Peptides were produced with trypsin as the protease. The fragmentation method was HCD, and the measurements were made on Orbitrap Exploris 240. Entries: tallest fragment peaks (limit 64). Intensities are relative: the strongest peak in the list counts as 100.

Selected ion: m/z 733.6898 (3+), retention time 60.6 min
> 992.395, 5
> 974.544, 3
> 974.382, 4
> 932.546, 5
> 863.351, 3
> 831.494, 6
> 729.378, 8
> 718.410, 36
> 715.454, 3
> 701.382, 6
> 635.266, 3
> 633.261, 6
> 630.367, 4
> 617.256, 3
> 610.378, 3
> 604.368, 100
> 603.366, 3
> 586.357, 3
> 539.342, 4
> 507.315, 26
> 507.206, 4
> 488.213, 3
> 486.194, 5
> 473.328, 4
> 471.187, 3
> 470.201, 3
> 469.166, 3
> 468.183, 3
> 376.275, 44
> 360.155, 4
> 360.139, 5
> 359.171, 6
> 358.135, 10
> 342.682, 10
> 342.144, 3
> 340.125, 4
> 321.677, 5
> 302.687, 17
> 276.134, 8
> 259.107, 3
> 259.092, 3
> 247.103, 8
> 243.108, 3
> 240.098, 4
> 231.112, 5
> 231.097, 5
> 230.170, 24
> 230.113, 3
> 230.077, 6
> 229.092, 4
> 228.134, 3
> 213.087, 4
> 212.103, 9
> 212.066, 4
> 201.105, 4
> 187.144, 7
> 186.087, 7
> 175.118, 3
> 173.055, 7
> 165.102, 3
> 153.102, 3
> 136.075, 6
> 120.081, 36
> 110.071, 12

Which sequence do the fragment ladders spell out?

The 3+ precursor at m/z 733.6898 corresponds to a neutral mass of 2198.048 Da.

Beginning at water plus a proton (19.018), read the y ions from the C-terminus:
y1 376.275: +357.257 = K(+229.16)
y2 507.315: +131.040 = M
y3 604.368: +97.053 = P
y4 718.410: +114.042 = N
y5 831.494: +113.084 = L/I
y6 932.546: +101.052 = T
Remainder from the last y ion to MH+: 1266.51 = a gap that this step does not resolve

b series (read from the N-terminus; start 1.007, a proton):
b2 173.055: +172.048 = a gap that fits D + G (order open)
b3 230.077: +57.022 = G
b4 358.135: +128.058 = Q
b5 486.194: +128.059 = Q
b6 633.261: +147.067 = F
b8 863.351: +230.090 = a gap that fits E + T, or M + V (order open)
b9 992.395: +129.044 = E

Across the two ladders, b 992.395 to the complement of y 932.546: 275.12 = a gap that fits F + Q (order open)

Reading, N- to C-terminus: <172.048>GQQF<230.090>E<275.12>TLNPMK(tmt) (unresolved stretches are given as masses). L stands for leucine or isoleucine, which have the same mass.

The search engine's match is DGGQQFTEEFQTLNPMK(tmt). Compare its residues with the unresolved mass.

The gap of 172.048 is DG, calculated 172.048.
The gap of 230.090 is TE, calculated 230.090.
The gap of 275.12 is FQ, calculated 275.127.
Whole peptide: calculated 2198.052 Da, measured 2198.048.

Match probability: 0.99
Assignments: 376.28 is y1, 507.32 is y2, 604.37 is y3, 302.69 is y3++, 718.41 is y4, 831.49 is y5, 932.55 is y6, 173.06 is b2, 230.08 is b3, 358.14 is b4, 486.19 is b5, 633.26 is b6, 863.35 is b8, 992.40 is b9, 586.36 is y3-H2O, 701.38 is y4-NH3, 212.07 is b3-H2O, 340.13 is b4-H2O, 468.18 is b5-H2O, 469.17 is b5-NH3, 974.38 is b9-H2O, 186.09 is internal GQ, 212.10 is internal NP, 213.09 is internal TE-H2O, 228.13 is internal LN, 230.11 is internal QT, 231.10 is internal TE, 243.11 is internal GGQ, 259.09 is internal EE, 276.13 is internal QF, 360.14 is internal TEE, 507.21 is internal FTEE, 120.08 is imm. F, 230.17 is tag ion